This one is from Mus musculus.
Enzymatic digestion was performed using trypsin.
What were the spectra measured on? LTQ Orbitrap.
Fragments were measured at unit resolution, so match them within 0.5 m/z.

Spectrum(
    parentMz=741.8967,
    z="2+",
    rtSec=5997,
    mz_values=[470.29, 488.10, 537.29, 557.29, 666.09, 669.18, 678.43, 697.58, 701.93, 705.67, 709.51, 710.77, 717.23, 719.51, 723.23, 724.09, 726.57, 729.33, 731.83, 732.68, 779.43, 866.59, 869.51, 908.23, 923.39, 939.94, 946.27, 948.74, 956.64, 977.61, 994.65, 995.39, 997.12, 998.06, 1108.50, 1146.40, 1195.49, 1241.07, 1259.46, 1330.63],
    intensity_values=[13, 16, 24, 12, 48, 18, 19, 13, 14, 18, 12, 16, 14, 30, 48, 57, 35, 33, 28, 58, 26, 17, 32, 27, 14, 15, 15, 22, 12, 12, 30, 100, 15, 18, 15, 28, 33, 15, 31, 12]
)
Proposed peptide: GMVSLSEIEEALAK[Label:13C(6)] (prob. 99%)
Calculated monoisotopic mass: 1481.7743 Da
Precursor error: +3.1 ppm
Matched intensity: 43%
Cleavages seen: 10 of 13
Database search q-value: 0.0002
Source protein: Microtubule-associated protein 4 (Map4, P27546)
Protein's organism: Mus musculus
Neutral mass: 1481.779 Da
Peak labels: 537.29: y5 | 666.09: y6 | 779.43: y7 | 908.23: y8 | 995.39: y9 | 1108.50: y10 | 1195.49: y11 | 488.10: b5 | 946.27: b9 | 1146.40: b11 | 1259.46: b12 | 1330.63: b13 | 732.68: parent-H2O++